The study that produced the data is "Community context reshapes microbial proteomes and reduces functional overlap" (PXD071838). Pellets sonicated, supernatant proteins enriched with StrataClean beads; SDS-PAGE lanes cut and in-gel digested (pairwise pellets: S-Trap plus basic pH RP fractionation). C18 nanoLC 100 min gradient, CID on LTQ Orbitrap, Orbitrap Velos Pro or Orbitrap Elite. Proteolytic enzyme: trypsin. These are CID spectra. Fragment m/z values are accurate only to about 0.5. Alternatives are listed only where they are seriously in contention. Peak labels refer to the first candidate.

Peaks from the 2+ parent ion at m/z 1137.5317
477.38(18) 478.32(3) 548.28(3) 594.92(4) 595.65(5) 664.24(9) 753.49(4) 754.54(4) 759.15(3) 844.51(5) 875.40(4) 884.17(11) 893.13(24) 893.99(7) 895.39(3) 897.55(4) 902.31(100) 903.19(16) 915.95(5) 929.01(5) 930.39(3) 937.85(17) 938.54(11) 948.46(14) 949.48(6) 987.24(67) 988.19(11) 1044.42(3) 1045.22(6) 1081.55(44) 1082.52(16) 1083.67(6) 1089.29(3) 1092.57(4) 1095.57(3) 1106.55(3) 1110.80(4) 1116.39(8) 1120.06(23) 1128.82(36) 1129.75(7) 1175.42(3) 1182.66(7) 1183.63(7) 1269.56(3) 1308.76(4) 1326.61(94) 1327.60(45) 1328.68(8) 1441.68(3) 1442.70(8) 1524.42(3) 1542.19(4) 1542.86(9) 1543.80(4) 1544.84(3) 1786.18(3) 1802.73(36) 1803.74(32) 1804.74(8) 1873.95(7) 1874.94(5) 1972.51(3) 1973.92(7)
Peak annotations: 902.31: y17++, 1326.61: y13, 987.24: y19++, 1327.60: y13 isotope, 1081.55: y10, 1802.73: y17, 1128.82: p-H2O++, 1803.74: y17 isotope, 893.13: y17-H2O++, 937.85: y18++, 1082.52: y10 isotope, 948.46: b9, 664.24: y13++, 1542.86: y15, 1182.66: y11, 1873.95: y18, 949.48: b9 isotope, 1874.94: y18 isotope, 1308.76: y13-H2O, 1543.80: y15 isotope, 897.55: y8, 1092.57: b11, 753.49: y6, 1269.56: y12, 930.39: b9-H2O, 1441.68: y14, 1044.42: y20++
Call: VSDVAPYTDGSTPSGSSAYEKR
Confidence in the match: secure
Modified residues: none
Chemical formula: C96H148N26O38
Share of listed intensity explained: 72%
Cleavages seen: 12 of 21
Protein: Pyruvate:ferredoxin oxidoreductase (SAMN02745229_01393, A0A1M5XY24)
Position in protein: 661-682
Stretches of unproven order: V1-S2, P6-Y7, P13-S14, G15-S16, S17-R22